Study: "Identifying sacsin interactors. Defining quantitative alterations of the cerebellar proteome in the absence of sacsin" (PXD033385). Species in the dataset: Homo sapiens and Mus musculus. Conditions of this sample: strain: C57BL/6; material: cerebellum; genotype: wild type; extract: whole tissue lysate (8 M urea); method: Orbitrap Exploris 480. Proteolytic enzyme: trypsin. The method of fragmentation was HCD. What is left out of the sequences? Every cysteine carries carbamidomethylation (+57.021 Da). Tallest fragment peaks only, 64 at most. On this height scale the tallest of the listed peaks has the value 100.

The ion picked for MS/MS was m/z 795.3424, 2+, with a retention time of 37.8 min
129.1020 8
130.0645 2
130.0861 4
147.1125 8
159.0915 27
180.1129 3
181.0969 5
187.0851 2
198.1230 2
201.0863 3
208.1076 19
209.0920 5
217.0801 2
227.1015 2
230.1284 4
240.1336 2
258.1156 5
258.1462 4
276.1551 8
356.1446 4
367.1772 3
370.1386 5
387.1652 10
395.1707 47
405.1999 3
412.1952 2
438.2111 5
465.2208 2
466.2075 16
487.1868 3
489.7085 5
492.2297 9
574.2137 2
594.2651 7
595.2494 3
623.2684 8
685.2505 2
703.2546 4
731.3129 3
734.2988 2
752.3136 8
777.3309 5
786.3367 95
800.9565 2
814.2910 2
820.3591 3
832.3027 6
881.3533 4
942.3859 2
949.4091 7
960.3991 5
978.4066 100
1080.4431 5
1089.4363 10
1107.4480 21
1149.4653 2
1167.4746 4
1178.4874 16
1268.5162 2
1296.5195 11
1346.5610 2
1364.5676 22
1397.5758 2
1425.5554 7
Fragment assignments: 147.1125 y1 +K; 276.1551 y2 +E; 405.1999 y3 +E; 492.2297 y4 +S; 623.2684 y5 +M; 752.3136 y6 +E; 881.3533 y7 +E; 978.4066 y8 +P; 489.7085 y8++; 1107.4480 y9 +E; 1178.4874 y10 +A; 1364.5676 y11 +W; 731.3129 y12++ +P; 412.1952 b3 +QPW; 129.1020 y1-H2O; 130.0861 y1-NH3; 258.1462 y2-H2O; 734.2988 y6-H2O; 960.3991 y8-H2O; 1089.4363 y9-H2O; 1346.5610 y11-H2O; 208.1076 b2-H2O; 209.0920 b2-NH3; 395.1707 b3-NH3; 465.2208 b4-H2O; 466.2075 b4-NH3; 594.2651 b5-H2O; 595.2494 b5-NH3; 820.3591 b7-H2O; 949.4091 b8-H2O; 1080.4431 b9-H2O; 1167.4746 b10-H2O; 1296.5195 b11-H2O; 1425.5554 b12-H2O; 198.1230 a2; 786.3367 prec-H2O++; 201.0863 internal AE; 217.0801 internal SE; 227.1015 internal EP; 356.1446 internal EPE; 387.1652 internal WAE; 487.1868 internal PEEM; 574.2137 internal PEEMS; 703.2546 internal PEEMSE; 159.0915 immonium W
Best candidate: QPWAEPEEMSEEK
How sure: confident, 99%
Modified residues: none; Chemical formula: C68H100N16O26S; Monoisotopic mass: 1588.6715 Da; Precursor mass error: -0.8 ppm; Bonds covered: 12 of 12; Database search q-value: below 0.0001; Precursor neutral mass: 1588.670 Da